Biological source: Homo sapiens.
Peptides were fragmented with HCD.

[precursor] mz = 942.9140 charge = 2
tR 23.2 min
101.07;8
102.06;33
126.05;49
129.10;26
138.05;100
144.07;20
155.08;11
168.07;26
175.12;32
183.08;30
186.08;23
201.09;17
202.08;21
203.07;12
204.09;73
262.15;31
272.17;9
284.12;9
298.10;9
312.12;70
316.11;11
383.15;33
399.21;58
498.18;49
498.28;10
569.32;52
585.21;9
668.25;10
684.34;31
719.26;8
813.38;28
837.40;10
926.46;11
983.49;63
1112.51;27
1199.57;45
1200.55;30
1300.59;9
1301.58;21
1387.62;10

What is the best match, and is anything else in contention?
1. [Gln->pyro-Glu]-QAEADSTSEGLEDAVHSR, 99%

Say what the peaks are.
  175.12 y1
  262.15 y2
  399.21 y3
  498.28 y4
  569.32 y5
  684.34 y6
  813.38 y7
  926.46 y8
  983.49 y9
  1199.57 y11
  183.08 b2
  312.12 b3
  383.15 b4
  498.18 b5
  585.21 b6
  668.25 b7-H2O
  155.08 a2
  284.12 a3
  201.09 int(AE)
  203.07 int(DS)
  298.10 int(EAD-H2O)
  316.11 int(EAD)
  101.07 imm Q
  102.06 imm E

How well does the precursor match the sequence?
The theoretical value, m/z 942.9139, yields a relative error of +0.1 ppm.